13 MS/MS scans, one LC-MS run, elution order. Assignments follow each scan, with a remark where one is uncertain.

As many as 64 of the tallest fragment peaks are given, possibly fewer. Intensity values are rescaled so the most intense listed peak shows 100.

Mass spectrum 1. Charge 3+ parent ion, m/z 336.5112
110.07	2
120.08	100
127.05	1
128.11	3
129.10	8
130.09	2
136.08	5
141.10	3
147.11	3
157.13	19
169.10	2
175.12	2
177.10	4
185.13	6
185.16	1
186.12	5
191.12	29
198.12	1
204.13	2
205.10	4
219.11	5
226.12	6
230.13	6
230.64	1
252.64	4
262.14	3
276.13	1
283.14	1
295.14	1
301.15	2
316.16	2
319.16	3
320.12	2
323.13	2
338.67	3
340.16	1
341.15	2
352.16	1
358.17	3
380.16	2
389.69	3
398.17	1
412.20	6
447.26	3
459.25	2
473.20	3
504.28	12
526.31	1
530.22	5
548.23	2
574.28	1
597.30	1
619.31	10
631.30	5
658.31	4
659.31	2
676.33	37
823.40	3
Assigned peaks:
mz,ion
120.08,immonium F
129.10,y1-H2O
130.09,y1-NH3
147.11,y1
157.13,a2
177.10,int(FG-CO)
185.13,b2
186.12,int(GK)
191.12,int(AF-CO)
205.10,int(FG)
219.11,int(AF)
252.64,y4++
276.13,int(AFG)
301.15,y2-H2O
319.16,y2
320.12,int(FGD)
338.67,y6++
358.17,int(GKD[Carbamidomethyl])
412.20,y7++
447.26,y3
473.20,int(DGKD[Carbamidomethyl])
504.28,y4
619.31,y5
658.31,y6-H2O
659.31,y6-NH3
676.33,y6
823.40,y7
Best match: LAFGDGKD[Carbamidomethyl]K (tentative, 40%) / LAFGDGK[Carbamidomethyl]DK (speculative, 30%) / LAFGDGKDK[Carbamidomethyl] (speculative, 5%)
Same sequence; the site is what is uncertain.

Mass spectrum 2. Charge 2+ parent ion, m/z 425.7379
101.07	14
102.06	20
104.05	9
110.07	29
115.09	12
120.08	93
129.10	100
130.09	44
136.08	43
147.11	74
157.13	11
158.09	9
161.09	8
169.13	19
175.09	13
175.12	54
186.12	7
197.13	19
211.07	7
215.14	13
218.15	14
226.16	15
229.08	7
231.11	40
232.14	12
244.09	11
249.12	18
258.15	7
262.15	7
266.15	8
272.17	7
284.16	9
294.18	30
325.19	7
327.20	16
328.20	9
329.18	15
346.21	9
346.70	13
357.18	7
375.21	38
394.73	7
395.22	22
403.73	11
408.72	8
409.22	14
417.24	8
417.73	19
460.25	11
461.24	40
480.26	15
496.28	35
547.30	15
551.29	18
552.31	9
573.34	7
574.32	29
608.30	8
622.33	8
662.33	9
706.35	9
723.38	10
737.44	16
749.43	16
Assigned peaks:
mz,ion
120.08,immonium F
129.10,y1-H2O
130.09,y1-NH3
147.11,y1
294.18,y2
346.70,y6++
375.21,y7++
496.28,y4
749.43,y7
Best match: TGT[Dehydrated]ITTFK (fair, 65%) / TGTIT[Dehydrated]TFK (speculative, 10%)
Same sequence; the site is what is uncertain.

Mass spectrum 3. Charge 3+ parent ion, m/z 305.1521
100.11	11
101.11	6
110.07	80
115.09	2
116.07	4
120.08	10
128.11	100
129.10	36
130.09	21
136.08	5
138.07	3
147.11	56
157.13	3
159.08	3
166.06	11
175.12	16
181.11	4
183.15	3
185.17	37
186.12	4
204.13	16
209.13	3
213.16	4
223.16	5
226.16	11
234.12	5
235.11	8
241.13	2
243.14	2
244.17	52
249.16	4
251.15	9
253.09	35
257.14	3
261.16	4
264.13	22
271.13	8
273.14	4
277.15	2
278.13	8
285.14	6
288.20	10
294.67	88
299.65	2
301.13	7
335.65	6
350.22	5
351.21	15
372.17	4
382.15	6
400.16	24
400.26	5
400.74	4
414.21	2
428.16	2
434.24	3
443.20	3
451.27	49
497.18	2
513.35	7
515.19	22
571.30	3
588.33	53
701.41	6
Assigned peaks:
mz,ion
101.11,immonium K
110.07,immonium H
120.08,immonium F
128.11,a1
129.10,y1-H2O
130.09,y1-NH3
147.11,y1
226.16,y2-H2O
243.14,a2
244.17,y2
271.13,b2
278.13,b4++
335.65,b5++
400.16,int(DFH)
515.19,int(DFHD)
Best match: [Acetyl]-IDFHDPK (good, 85%)
Molecular formula: C42H60N10O13; Calculated mass: 912.4341 Da

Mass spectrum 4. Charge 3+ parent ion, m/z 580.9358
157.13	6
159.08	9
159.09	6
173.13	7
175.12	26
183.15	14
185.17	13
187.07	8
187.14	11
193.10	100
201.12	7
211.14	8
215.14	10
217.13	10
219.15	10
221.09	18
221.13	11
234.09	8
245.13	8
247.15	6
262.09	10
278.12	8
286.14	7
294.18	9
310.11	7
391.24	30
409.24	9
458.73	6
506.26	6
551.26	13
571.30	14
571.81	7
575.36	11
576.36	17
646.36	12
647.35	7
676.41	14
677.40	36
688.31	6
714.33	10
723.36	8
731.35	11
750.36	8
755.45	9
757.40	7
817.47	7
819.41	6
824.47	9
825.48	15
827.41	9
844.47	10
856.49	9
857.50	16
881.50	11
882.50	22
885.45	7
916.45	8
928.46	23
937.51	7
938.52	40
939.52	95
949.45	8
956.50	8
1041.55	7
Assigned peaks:
mz,ion
234.09,a2
262.09,b2
294.18,y2
391.24,y3
551.26,y4
714.33,y5
731.35,y12-NH3++
827.41,y6
928.46,y7
1041.55,y8
Best match: TC[Carbamidomethyl]QGDHLTLYC[Carbamidomethyl]PFK picked at isotope +1 (good, 90%)
Molecular formula: C76H114N20O23S2; Calculated mass: 1738.7807 Da; Source protein: Eukaryotic translation initiation factor 3 subunit G (eIF3-S4, Q1HE00); Protein positions: 130-143

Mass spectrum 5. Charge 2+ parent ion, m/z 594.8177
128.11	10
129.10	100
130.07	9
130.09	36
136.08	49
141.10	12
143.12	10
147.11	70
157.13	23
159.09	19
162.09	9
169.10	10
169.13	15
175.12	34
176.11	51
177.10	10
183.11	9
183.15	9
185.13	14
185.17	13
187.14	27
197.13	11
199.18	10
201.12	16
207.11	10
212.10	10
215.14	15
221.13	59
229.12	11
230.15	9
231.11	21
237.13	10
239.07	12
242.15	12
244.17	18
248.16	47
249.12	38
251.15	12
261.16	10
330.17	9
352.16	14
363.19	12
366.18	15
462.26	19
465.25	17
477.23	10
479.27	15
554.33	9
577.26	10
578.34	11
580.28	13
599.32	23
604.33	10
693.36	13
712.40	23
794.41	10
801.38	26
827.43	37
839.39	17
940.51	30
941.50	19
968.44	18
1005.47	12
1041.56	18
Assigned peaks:
mz,ion
129.10,y1-H2O
130.09,y1-NH3
147.11,y1
221.13,a2
230.15,y2-H2O
231.11,b2-H2O
248.16,y2
249.12,b2
330.17,int(TLD)
352.16,int(HVN[Deamidated])
363.19,y3
366.18,int(DLH)
462.26,y4
465.25,int(DLHV)
477.23,b4
599.32,y5
712.40,y6
827.43,y7
940.51,y8
1041.56,y9
Best match: FTLDLHVN[Deamidated]TK (firm, 99%)
Molecular formula: C54H85N13O17; Calculated mass: 1187.6186 Da

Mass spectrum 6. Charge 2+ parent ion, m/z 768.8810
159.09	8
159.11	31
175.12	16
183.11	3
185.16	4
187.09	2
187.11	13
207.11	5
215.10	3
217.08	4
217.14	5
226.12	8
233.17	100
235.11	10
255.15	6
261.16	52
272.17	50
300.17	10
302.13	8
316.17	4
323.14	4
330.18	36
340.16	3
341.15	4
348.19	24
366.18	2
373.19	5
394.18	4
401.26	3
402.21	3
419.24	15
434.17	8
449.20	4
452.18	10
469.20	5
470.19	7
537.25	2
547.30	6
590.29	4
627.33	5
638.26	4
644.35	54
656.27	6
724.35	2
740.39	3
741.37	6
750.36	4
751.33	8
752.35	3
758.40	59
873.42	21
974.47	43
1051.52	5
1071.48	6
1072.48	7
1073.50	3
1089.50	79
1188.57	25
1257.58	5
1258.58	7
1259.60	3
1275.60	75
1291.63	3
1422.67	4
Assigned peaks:
mz,ion
159.11,int(SV-CO)
175.12,y1
187.11,int(SV)
207.11,int(FS-CO)
215.10,int(VD)
217.08,int(DT)
226.12,int(PQ)
233.17,a2
235.11,int(FS)
255.15,y2-NH3
261.16,b2
272.17,y2
302.13,int(SVD)
330.18,b3-H2O
340.16,int(NPQ)
348.19,b3
373.19,int(PQF)
419.24,y3
449.20,int(FSVD)
547.30,y4
627.33,y5-NH3
644.35,y5
741.37,y6-NH3
758.40,y6
873.42,y7
974.47,y8
1071.48,y9-H2O
1072.48,y9-NH3
1089.50,y9
1188.57,y10
1257.58,y11-H2O
1258.58,y11-NH3
1275.60,y11
1422.67,y12
Best match: LFSVDTDNPQFPR picked at isotope +1 (firm, 99%)
Molecular formula: C69H102N18O22; Calculated mass: 1534.7416 Da; Source protein: Peptidase metallopeptidase domain-containing protein (100144547, A0A8R2G916); Protein positions: 512-524

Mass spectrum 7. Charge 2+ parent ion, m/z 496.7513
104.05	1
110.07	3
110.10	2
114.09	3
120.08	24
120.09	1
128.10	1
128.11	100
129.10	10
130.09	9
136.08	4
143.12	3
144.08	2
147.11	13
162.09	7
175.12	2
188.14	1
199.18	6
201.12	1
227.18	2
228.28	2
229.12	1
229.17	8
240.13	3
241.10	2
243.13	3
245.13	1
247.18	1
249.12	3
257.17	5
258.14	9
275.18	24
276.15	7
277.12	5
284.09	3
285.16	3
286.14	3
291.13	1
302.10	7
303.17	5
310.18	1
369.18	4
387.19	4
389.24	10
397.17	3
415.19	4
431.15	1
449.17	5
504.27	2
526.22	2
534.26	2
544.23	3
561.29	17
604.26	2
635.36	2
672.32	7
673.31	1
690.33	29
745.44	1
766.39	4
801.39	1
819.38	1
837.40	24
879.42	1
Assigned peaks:
mz,ion
120.08,immonium F
128.11,a1
129.10,y1-H2O
130.09,y1-NH3
147.11,y1
201.12,int(DL-CO)
229.12,int(DL)
243.13,int(LE)
249.12,int(FE-CO)
258.14,y2-H2O
275.18,a2
276.15,y2
277.12,int(FE)
284.09,int(EGD-H2O)
285.16,b2-H2O
286.14,int(GDL)
302.10,int(EGD)
303.17,b2
389.24,y3
449.17,int(FEGD)
504.27,y4
561.29,y5
604.26,b5
672.32,y6-H2O
673.31,y6-NH3
690.33,y6
819.38,y7-H2O
837.40,y7
Best match: [Acetyl]-LFEGDLEK (fair, 75%)

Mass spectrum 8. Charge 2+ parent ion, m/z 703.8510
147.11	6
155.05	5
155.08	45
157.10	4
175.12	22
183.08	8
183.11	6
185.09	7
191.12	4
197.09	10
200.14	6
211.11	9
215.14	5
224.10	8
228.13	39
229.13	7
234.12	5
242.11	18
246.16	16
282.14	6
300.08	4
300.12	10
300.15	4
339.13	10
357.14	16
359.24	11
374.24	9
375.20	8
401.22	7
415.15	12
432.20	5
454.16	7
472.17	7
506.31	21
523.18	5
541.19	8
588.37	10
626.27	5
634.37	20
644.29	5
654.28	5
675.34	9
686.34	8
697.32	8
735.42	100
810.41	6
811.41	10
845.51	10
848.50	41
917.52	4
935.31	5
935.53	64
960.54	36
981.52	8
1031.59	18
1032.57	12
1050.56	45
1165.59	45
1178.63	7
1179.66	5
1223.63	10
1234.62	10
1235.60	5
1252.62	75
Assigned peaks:
mz,ion
155.08,b2
157.10,int(PS-CO)
175.12,y1
185.09,int(PS)
215.14,int(IT)
224.10,b3-H2O
229.13,y2-NH3
242.11,b3
246.16,y2
300.12,int(PSD)
339.13,b4-H2O
357.14,b4
359.24,y3
415.15,int(PSDD)
454.16,b5-H2O
472.17,b5
506.31,y4
541.19,b6-H2O
634.37,y5
654.28,b7-H2O
675.34,y12++
735.42,y6
848.50,y7
917.52,y8-H2O
935.53,y8
1050.56,y9
1165.59,y10
1234.62,y11-H2O
1235.60,y11-NH3
1252.62,y11
Best match: GPSDDSITQFLAR (fair, 75%)

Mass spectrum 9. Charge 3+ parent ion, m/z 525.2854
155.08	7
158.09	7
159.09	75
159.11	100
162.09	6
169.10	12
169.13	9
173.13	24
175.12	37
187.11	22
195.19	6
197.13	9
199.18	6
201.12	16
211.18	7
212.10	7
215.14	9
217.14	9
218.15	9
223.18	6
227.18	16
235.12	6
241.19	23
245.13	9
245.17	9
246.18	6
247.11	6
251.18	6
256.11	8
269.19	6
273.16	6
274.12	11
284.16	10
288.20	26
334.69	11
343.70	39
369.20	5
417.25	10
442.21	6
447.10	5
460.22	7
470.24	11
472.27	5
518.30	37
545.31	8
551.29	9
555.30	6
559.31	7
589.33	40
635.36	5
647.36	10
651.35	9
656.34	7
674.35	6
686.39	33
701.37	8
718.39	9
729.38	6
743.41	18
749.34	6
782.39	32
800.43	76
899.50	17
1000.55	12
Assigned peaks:
mz,ion
155.08,int(GP)
158.09,y1-NH3
159.09,immonium W
159.11,a2
169.10,b2-H2O
173.13,int(SL-CO)
175.12,y1
187.11,b2
197.13,int(LT-H2O)
201.12,int(SL)
212.10,int(GGP)
215.14,int(LT)
256.11,int(WS-H2O)
274.12,int(WS)
288.20,y2
334.69,y6-H2O++
343.70,y6++
417.25,y3
442.21,b4-H2O
518.30,y4
589.33,y5
656.34,b6-H2O
674.35,b6
686.39,y6
743.41,y7
800.43,y8
899.50,y9
1000.55,y10
Best match: SVWSLTVGGPATELR picked at isotope +1 (firm, 99%)
Molecular formula: C70H113N19O22; Calculated mass: 1571.8308 Da; Source protein: F-actin-capping protein subunit alpha (101738938, A0A8R2ALE2); Protein positions: 177-191

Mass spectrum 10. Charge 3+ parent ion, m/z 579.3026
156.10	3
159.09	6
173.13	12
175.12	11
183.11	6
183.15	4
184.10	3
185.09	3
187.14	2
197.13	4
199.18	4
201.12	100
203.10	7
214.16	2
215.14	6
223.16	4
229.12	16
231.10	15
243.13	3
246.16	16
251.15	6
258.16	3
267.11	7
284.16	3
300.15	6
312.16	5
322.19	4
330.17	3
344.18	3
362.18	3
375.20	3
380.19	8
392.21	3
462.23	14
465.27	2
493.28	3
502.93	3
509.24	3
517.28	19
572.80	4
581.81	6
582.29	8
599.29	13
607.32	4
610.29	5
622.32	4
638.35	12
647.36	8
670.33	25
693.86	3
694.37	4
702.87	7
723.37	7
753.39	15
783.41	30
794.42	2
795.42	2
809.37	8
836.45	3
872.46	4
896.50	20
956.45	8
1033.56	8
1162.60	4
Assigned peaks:
mz,ion
175.12,y1
187.14,int(LT-CO)
197.13,int(LT-H2O)
201.12,a2
203.10,int(TE-CO)
215.14,int(LT)
223.16,int(HL-CO)
229.12,b2
231.10,int(TE)
243.13,int(EL)
246.16,y2
251.15,int(HL)
267.11,int(EH)
300.15,y5++
312.16,b3-H2O
322.19,int(LAH)
330.17,b3
344.18,int(LTE)
362.18,int(LEH-H2O)
375.20,y3
380.19,int(LEH)
392.21,y7++
462.23,y4
493.28,int(LEHL)
509.24,int(ELEH)
517.28,y9++
572.80,y10-H2O++
581.81,y10++
599.29,y5
638.35,y11++
670.33,y6
693.86,y12-H2O++
694.37,y12-H2O++ 13C
702.87,y12++
753.39,y13++
783.41,y7
896.50,y8
1033.56,y9
1162.60,y10
Best match: DLTELEHLLAHSEAR picked at isotope +2 (firm, 99%)
Molecular formula: C74H120N22O26; Calculated mass: 1732.8744 Da; Source protein: Aminotransferase class I/classII large domain-containing protein (A0A8R2DNV7); Protein positions: 187-201

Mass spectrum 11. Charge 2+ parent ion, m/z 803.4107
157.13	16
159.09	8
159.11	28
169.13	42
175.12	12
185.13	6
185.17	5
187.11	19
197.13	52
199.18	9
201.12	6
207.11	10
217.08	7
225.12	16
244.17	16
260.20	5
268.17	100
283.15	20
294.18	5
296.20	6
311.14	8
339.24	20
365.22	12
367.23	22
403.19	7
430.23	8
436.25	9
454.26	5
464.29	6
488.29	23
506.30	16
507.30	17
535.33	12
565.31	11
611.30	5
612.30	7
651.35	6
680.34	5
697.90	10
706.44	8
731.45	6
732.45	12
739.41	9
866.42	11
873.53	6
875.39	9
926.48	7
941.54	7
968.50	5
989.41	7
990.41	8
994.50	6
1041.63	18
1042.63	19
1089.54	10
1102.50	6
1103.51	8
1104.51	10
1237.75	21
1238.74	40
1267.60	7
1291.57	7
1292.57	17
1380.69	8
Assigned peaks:
mz,ion
159.11,a2
187.11,b2
260.20,y2
403.19,b4
488.29,y4
651.35,y5
926.48,y7
1089.54,y8
Best match: SVTDIYFQYPMIK picked at isotope +1 (fair, 80%)

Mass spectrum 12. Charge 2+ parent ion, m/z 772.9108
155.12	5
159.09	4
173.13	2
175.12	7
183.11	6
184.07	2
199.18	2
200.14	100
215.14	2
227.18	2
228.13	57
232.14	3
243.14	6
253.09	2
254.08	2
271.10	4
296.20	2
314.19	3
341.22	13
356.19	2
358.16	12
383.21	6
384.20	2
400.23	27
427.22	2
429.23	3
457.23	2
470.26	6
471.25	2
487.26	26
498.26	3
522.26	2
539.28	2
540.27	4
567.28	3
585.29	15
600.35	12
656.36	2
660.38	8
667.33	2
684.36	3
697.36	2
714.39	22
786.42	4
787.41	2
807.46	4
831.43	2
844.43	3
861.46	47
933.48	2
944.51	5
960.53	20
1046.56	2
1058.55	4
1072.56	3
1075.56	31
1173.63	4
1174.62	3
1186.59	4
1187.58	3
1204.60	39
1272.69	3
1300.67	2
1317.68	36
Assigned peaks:
mz,ion
175.12,y1
199.18,int(LL-CO)
200.14,a2
215.14,int(LE-CO)
227.18,int(LL)
228.13,b2
232.14,y2
243.14,int(LE)
341.22,b3
358.16,int(LED)
383.21,y4-NH3
400.23,y4
457.23,int(LEDV)
470.26,b4
487.26,y5
567.28,b5-H2O
585.29,b5
600.35,y6
656.36,a6
684.36,b6
697.36,y7-NH3
714.39,y7
831.43,b7
844.43,y8-NH3
861.46,y8
960.53,y9
1058.55,b9
1075.56,y10
1186.59,y11-H2O
1187.58,y11-NH3
1204.60,y11
1300.67,y12-NH3
1317.68,y12
Best match: [Carbamidomethyl]-GLLEDVFNLSPAGR (fair, 70%)

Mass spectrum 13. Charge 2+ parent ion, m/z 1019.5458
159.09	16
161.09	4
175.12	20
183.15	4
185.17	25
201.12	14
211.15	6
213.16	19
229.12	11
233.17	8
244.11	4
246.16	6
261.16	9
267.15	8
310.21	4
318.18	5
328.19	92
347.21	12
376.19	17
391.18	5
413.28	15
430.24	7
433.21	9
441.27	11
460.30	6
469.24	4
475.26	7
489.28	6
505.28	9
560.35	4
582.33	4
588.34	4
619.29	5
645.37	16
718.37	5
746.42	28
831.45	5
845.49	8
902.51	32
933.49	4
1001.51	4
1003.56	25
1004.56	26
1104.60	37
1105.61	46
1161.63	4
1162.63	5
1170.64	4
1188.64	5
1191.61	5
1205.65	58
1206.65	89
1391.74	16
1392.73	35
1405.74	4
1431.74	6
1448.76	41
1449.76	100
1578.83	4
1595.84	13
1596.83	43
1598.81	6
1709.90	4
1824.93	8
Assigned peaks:
mz,ion
159.09,immonium W
175.12,y1
185.17,a2
201.12,int(VT)
213.16,b2
229.12,int(DL)
233.17,int(LF-CO)
244.11,int(GW)
246.16,y2
261.16,int(LF)
318.18,int(LFG)
328.19,b3
347.21,y3
376.19,int(DLF)
391.18,int(FGW)
413.28,a4
433.21,int(DLFG)
441.27,b4
475.26,int(VDLF)
588.34,b5
746.42,y7
831.45,b7
845.49,y8
902.51,y9
1003.56,y10
1004.56,y10 13C
1104.60,y11
1105.61,y11 13C
1191.61,b11
1205.65,y12
1206.65,y12 13C
1391.74,b13
1392.73,b13 13C
1595.84,y15
Best match: LVDLFGWTTTGVTGQITAR picked at isotope +2 (firm, 99%)
Molecular formula: C92H146N24O28; Calculated mass: 2035.0738 Da

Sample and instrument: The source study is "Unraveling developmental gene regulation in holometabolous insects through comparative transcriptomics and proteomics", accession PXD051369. Species of origin: Bombyx mori. Sample conditions: material: whole animal; time: pupa, day 3 post-pupation; stage: pupa. The protease used was trypsin. Instrument: Orbitrap Exploris 480; fragmentation: HCD.